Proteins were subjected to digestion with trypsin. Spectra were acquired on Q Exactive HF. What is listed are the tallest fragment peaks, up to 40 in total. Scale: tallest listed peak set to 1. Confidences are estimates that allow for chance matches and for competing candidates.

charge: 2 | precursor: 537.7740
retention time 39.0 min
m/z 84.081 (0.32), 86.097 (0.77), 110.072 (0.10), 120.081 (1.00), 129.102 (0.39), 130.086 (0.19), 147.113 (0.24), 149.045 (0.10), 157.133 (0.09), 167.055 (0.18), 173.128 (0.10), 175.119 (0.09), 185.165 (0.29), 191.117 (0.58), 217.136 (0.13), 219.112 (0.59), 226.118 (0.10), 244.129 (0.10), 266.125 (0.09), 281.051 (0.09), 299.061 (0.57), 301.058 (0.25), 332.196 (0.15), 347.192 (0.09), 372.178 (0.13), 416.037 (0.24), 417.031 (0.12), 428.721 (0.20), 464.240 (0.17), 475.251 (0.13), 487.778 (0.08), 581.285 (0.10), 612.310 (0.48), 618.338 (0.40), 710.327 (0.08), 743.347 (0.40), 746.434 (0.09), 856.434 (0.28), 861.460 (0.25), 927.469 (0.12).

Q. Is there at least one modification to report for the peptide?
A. No modification to report.

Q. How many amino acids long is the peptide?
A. 9 residues long.

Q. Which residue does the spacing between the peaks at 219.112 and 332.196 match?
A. The residue matching the gap of 113.084 is leucine or isoleucine (L/I), residue mass 113.084.

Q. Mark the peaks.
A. y1 +K 147.11, y3 +AE 347.19, y4 +Q 475.25, y5 +H 612.31, y6 +M 743.35, y6++ 372.18, y7 +L 856.43, y7++ 428.72, y8 +A 927.47, y8++ 464.24, b2 +FA 219.11, b3 +L 332.20, y1-H2O 129.10, y1-NH3 130.09, a2 191.12, internal HQ 266.13, imm K-NH3 84.08, imm L/I 86.10, imm H 110.07, imm F 120.08

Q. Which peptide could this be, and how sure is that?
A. FALMHQAEK
Probability correct: 0.99

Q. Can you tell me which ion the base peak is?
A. Peak m/z 120.081 -> imm F: the immonium ion of phenylalanine.

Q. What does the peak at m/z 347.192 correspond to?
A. Identity of m/z 347.192: y3 - the last 3 residues (AEK), charge 1+.

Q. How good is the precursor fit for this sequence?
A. The calculated m/z is 537.7737, so the error is +0.6 ppm.

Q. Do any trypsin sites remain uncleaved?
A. None present.